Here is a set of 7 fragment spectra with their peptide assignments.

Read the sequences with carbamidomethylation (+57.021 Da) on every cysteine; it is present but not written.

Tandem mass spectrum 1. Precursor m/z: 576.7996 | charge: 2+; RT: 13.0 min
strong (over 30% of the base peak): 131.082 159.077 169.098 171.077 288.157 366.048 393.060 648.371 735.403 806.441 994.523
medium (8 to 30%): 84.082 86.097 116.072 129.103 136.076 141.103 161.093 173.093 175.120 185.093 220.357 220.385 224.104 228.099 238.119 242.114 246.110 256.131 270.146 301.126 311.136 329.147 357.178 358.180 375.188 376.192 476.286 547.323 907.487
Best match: SASTASTASTLR (firm, 99%)
Molecular formula: C45H81N15O20 | Calculated monoisotopic mass: 1151.5782 Da | From protein: Plasmodium RESA N-terminal domain-containing protein (PF3D7_0401800, Q8I207) | Location: 85-96 | Neutral mass: 1151.585 Da | Order not shown by the fragments: S1-A2, S9-L11
Annotated peaks:
| m/z | ion |
|---|---|
| 86.097 | imm. L/I |
| 131.082 | a(2) |
| 159.077 | b(2) |
| 173.093 | internal TA |
| 175.120 | y(1) |
| 228.099 | b(3)-H2O |
| 246.110 | b(3) |
| 329.147 | b(4)-H2O |
| 476.286 | y(4) |
| 547.323 | y(5) |
| 648.371 | y(6) |
| 735.403 | y(7) |
| 806.441 | y(8) |
| 907.487 | y(9) |
| 994.523 | y(10) |

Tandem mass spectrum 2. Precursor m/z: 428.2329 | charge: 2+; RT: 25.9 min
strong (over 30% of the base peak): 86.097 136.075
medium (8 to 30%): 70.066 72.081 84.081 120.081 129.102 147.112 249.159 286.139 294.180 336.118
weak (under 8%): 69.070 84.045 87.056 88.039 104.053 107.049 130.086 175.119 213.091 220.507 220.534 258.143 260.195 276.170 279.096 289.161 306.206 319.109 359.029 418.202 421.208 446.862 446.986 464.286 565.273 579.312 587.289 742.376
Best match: IYDGLFK (firm, 99%)
Molecular formula: C42H62N8O11 | Calculated monoisotopic mass: 854.4538 Da | From protein: Isocitrate dehydrogenase [NADP] (PF3D7_1345700, Q8I6T2) | Location: 246-252 | Neutral mass: 854.451 Da | Order not shown by the fragments: G4-L5
Annotated peaks:
| m/z | ion |
|---|---|
| 84.081 | imm. K-NH3 |
| 86.097 | imm. L/I |
| 88.039 | imm. D |
| 120.081 | imm. F |
| 129.102 | y(1)-H2O |
| 130.086 | y(1)-NH3 |
| 136.075 | imm. Y |
| 147.112 | y(1) |
| 249.159 | a(2) |
| 276.170 | y(2)-H2O |
| 279.096 | internal YD |
| 286.139 | internal DGL |
| 294.180 | y(2) |
| 336.118 | internal YDG |
| 464.286 | y(4) |
| 579.312 | y(5) |
| 742.376 | y(6) |

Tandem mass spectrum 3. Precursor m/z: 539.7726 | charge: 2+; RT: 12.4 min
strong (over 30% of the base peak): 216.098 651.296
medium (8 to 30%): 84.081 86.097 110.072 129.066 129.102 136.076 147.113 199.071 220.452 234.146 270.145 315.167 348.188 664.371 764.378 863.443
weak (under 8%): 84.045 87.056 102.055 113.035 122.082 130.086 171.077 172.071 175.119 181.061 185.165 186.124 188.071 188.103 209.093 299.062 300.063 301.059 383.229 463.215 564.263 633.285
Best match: TNVISTDNSK (firm, 99%)
Molecular formula: C43H75N13O19 | Calculated monoisotopic mass: 1077.5302 Da | From protein: Sporozoite threonine and asparagine-rich protein (PF3D7_0702300, Q8IC44) | Neutral mass: 1077.531 Da | Order not shown by the fragments: T1-N2
Annotated peaks:
| m/z | ion |
|---|---|
| 84.081 | imm. K-NH3 |
| 86.097 | imm. L/I |
| 87.056 | imm. N |
| 129.102 | y(1)-H2O |
| 130.086 | y(1)-NH3 |
| 147.113 | y(1) |
| 188.103 | a(2) |
| 199.071 | b(2)-NH3 |
| 216.098 | b(2) |
| 234.146 | y(2) |
| 315.167 | b(3) |
| 348.188 | y(3) |
| 463.215 | y(4) |
| 564.263 | y(5) |
| 633.285 | y(6)-H2O |
| 651.296 | y(6) |
| 764.378 | y(7) |
| 863.443 | y(8) |

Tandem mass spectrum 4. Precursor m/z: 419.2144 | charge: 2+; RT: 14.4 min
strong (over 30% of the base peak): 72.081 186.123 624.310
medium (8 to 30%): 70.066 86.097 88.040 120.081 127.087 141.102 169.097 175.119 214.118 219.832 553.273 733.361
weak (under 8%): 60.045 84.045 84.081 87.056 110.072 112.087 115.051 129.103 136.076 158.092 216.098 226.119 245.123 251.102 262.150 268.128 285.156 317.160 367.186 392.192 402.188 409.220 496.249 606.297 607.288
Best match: NVAGSFSR (firm, 99%)
Molecular formula: C35H56N12O12 | Calculated monoisotopic mass: 836.4141 Da | From protein: Rhoptry-associated protein 1 (PF3D7_1410400, Q8ILZ1) | Location: 290-297 | Neutral mass: 836.414 Da | Order not shown by the fragments: N1-V2
Annotated peaks:
| m/z | ion |
|---|---|
| 60.045 | imm. S |
| 72.081 | imm. V |
| 87.056 | a(1) |
| 112.087 | imm. R-NH3 |
| 120.081 | imm. F |
| 158.092 | y(1)-NH3 |
| 175.119 | y(1) |
| 186.123 | a(2) |
| 214.118 | b(2) |
| 216.098 | internal AGS |
| 245.123 | y(2)-NH3 |
| 262.150 | y(2) |
| 268.128 | b(3)-NH3 |
| 285.156 | b(3) |
| 392.192 | y(3)-NH3 |
| 409.220 | y(3) |
| 496.249 | y(4) |
| 553.273 | y(5) |
| 606.297 | y(6)-H2O |
| 607.288 | y(6)-NH3 |
| 624.310 | y(6) |

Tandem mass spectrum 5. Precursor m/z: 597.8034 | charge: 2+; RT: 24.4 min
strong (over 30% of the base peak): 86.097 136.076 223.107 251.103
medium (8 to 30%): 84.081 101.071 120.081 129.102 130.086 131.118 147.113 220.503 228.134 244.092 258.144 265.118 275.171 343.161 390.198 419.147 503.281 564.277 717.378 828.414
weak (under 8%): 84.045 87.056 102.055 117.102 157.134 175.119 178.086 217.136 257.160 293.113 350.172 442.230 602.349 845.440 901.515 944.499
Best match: SYVQDVIDQK (firm, 99%)
Molecular formula: C52H83N13O19 | Calculated monoisotopic mass: 1193.5928 Da | From protein: Eukaryotic translation initiation factor 3 subunit F, putative (PF3D7_0918300, Q8I2X0) | Location: 248-257 | Neutral mass: 1193.592 Da | Order not shown by the fragments: S1-Y2
Annotated peaks:
| m/z | ion |
|---|---|
| 84.045 | imm. Q-NH3 |
| 84.081 | imm. K-NH3 |
| 86.097 | imm. L/I |
| 101.071 | imm. Q |
| 129.102 | y(1)-H2O |
| 130.086 | y(1)-NH3 |
| 136.076 | imm. Y |
| 147.113 | y(1) |
| 223.107 | a(2) |
| 228.134 | internal VQ |
| 244.092 | internal QD |
| 251.103 | b(2) |
| 257.160 | y(2)-H2O |
| 258.144 | y(2)-NH3 |
| 275.171 | y(2) |
| 343.161 | internal VQD |
| 350.172 | b(3) |
| 390.198 | y(3) |
| 442.230 | internal VQDV |
| 503.281 | y(4) |
| 602.349 | y(5) |
| 717.378 | y(6) |
| 828.414 | y(7)-NH3 |
| 845.440 | y(7) |
| 944.499 | y(8) |

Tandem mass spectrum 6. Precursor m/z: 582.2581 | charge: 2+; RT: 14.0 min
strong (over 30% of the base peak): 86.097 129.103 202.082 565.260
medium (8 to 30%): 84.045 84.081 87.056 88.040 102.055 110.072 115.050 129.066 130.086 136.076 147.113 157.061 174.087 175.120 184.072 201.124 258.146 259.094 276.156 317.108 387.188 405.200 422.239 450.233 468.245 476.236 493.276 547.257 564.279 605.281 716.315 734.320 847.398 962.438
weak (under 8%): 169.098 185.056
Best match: NSDIEEAEEK (firm, 99%)
Molecular formula: C46H74N12O23 | Calculated monoisotopic mass: 1162.4990 Da | From protein: PRE-binding protein (PF3D7_1011800, Q8IJS7) | Location: 646-655 | Neutral mass: 1162.502 Da | Order not shown by the fragments: N1-S2
Annotated peaks:
| m/z | ion |
|---|---|
| 84.045 | imm. E-H2O |
| 84.081 | imm. K-NH3 |
| 86.097 | imm. L/I |
| 87.056 | a(1) |
| 88.040 | imm. D |
| 102.055 | imm. E |
| 129.103 | y(1)-H2O |
| 130.086 | y(1)-NH3 |
| 147.113 | y(1) |
| 174.087 | a(2) |
| 184.072 | b(2)-H2O |
| 185.056 | b(2)-NH3 |
| 202.082 | b(2) |
| 258.146 | y(2)-H2O |
| 259.094 | internal EE |
| 276.156 | y(2) |
| 317.108 | b(3) |
| 387.188 | y(3)-H2O |
| 405.200 | y(3) |
| 476.236 | y(4) |
| 605.281 | y(5) |
| 716.315 | y(6)-H2O |
| 734.320 | y(6) |
| 847.398 | y(7) |
| 962.438 | y(8) |

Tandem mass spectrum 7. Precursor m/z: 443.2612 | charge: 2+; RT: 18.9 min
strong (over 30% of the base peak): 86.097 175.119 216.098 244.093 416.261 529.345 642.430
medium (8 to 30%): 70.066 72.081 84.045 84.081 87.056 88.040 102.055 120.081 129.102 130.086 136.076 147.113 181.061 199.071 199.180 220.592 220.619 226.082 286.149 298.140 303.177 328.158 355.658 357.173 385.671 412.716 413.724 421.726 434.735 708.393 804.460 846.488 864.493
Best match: NEIILQR (firm, 99%)
Molecular formula: C38H68N12O12 | Calculated monoisotopic mass: 884.5080 Da | From protein: Eukaryotic translation initiation factor 3 subunit E (PF3D7_0528200, Q8I3I5) | Location: 242-248 | Neutral mass: 884.508 Da | Order not shown by the fragments: N1-E2
Annotated peaks:
| m/z | ion |
|---|---|
| 84.045 | imm. E-H2O |
| 86.097 | imm. L/I |
| 87.056 | a(1) |
| 102.055 | imm. E |
| 175.119 | y(1) |
| 216.098 | a(2) |
| 226.082 | b(2)-H2O |
| 244.093 | b(2) |
| 286.149 | y(2)-NH3 |
| 303.177 | y(2) |
| 357.173 | b(3) |
| 416.261 | y(3) |
| 529.345 | y(4) |
| 642.430 | y(5) |

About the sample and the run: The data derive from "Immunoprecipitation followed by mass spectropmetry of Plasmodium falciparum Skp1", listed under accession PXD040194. The material is from Plasmodium falciparum 3D7. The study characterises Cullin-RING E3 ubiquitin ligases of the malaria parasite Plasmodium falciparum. Proteolysis was carried out with trypsin. For these measurements the instrument was Q Exactive HF and fragmentation was done by HCD.